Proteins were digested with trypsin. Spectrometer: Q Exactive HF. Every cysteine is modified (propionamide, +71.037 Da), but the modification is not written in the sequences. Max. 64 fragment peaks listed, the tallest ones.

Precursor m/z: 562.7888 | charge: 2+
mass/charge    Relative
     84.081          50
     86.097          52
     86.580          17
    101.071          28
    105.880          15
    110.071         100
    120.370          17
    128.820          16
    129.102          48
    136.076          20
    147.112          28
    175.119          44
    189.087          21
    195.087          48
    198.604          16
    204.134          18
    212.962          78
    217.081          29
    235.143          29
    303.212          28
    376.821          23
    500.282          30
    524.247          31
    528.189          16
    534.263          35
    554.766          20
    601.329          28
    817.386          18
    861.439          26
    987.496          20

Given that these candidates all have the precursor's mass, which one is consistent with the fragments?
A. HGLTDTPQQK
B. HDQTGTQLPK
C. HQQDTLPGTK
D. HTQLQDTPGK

A, i.e. HGLTDTPQQK. Matched b and y ions stand at 5 for A, 2 for B, 2 for C and 3 for D.

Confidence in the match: 99%
Assignments:
* 84.081 = immonium K-17
* 86.097 = immonium L/I
* 101.071 = immonium Q
* 110.071 = immonium H
* 129.102 = y1-18
* 147.112 = y1
* 195.087 = b2
* 500.282 = y4
* 524.247 = b5
* 601.329 = y5